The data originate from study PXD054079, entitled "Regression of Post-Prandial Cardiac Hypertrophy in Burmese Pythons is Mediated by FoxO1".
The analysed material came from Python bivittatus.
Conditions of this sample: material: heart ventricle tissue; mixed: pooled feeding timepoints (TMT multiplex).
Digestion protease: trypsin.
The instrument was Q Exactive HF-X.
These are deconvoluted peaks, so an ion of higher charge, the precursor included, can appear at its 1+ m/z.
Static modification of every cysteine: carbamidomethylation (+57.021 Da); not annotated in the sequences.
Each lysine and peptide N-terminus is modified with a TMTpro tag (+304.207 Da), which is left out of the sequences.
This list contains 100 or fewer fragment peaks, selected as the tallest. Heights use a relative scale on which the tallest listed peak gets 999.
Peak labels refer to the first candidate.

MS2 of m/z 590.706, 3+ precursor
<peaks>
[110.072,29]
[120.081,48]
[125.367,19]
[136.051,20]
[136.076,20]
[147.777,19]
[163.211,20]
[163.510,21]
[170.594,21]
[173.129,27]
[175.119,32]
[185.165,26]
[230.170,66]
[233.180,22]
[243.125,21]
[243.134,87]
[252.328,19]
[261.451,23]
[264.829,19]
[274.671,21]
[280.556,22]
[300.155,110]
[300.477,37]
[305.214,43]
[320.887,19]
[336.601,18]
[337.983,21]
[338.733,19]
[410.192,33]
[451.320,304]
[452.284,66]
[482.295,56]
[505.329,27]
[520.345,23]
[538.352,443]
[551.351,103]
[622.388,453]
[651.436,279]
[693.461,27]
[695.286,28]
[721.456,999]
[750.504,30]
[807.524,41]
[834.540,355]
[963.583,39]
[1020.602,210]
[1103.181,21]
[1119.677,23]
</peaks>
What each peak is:
mz,ion
451.320,y_1 +K
538.352,y_2 +S
651.436,y_3 +L
750.504,y_4 +V
807.524,y_5 +G
452.284,b_1 +F
551.351,b_2 +V
622.388,b_3 +A
721.456,b_4 +V
834.540,b_5 +L
963.583,b_6 +E
1020.602,b_7 +G
1119.677,b_8 +V
520.345,y_2-18
693.461,a_4
243.134,internal LE
300.155,internal LEG
120.081,F immonium
305.214,whole tag
Candidate sequences: {"FVAVLEGVLSK": "99%"}
Molecular formula: C71[13C]14H142N14[15N]4O21
Calculated mass: 1769.0948 Da
Share of listed intensity explained: 83%
Bonds covered: 10 of 10
Protein: Calcium-dependent secretion activator 2 isoform X1 (CADPS2, A0A9F5IX22)
Location: 1134-1144
Protein's organism: Python bivittatus
Order taken from the database: none